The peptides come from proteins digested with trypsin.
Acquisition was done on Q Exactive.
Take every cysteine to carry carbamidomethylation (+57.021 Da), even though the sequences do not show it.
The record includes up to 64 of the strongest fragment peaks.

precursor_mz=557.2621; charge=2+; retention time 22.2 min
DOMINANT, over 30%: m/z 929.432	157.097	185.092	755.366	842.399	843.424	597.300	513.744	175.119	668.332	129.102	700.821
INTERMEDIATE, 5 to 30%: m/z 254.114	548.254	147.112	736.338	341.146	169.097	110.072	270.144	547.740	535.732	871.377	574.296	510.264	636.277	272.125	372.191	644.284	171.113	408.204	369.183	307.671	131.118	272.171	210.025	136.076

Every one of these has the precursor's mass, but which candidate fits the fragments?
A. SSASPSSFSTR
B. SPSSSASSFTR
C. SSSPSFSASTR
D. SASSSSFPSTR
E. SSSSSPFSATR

B, SPSSSASSFTR. Tally of matched b and y ions: 4 for A, 10 for B, 4 for C, 2 for D and 2 for E.

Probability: 99%
Peaks accounted for:
- y1, 175.12
- y4, 510.26
- y5, 597.30
- y6, 668.33
- y7, 755.37
- y8, 842.40
- y9, 929.43
- y10++, 513.74
- b2, 185.09
- b3, 272.13
- y7-H2O++, 369.18
- b3-H2O, 254.11
- b4-H2O, 341.15
- a2, 157.10
- p-H2O++, 548.25